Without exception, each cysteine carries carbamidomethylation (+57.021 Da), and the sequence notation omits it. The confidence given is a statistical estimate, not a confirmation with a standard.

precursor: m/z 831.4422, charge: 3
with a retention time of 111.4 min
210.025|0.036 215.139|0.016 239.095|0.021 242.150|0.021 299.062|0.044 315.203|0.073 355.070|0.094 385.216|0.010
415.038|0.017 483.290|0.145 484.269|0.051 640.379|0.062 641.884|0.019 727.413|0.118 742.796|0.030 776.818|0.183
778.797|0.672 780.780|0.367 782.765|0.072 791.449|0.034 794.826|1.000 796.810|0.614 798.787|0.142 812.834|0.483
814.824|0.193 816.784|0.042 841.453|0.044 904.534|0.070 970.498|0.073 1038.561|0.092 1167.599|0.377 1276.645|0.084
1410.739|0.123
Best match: LRELQQQAAELEIENPFPAPAK
Estimated confidence: 0.90
PTMs: none | Molecular formula: C111H178N30O35 | Monoisotopic mass: 2491.3071 Da | Error: -0.9 ppm | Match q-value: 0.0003 | Protein: Putative NADH:ubiquinone oxidoreductase 17.8 kDa subunit (CHLRE_12g555150v5, Q6V505) | Location: 128-149 | Organism: Chlamydomonas reinhardtii
Fragment ions:
y(3): 315.203
y(5): 483.290
y(5)++: 242.150
y(7): 727.413
y(8): 841.453
y(9): 970.498
b(5): 640.379
b(8)++: 484.269
b(9): 1038.561
b(10): 1167.599

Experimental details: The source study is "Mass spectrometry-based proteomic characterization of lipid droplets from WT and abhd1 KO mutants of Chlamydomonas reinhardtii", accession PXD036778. Taxonomy: Chlamydomonas reinhardtii. Experimental condition: material: isolated lipid droplets; treatment: nitrogen starvation; genotype: wild type. The sample was digested using trypsin. Instrument | Q Exactive HF.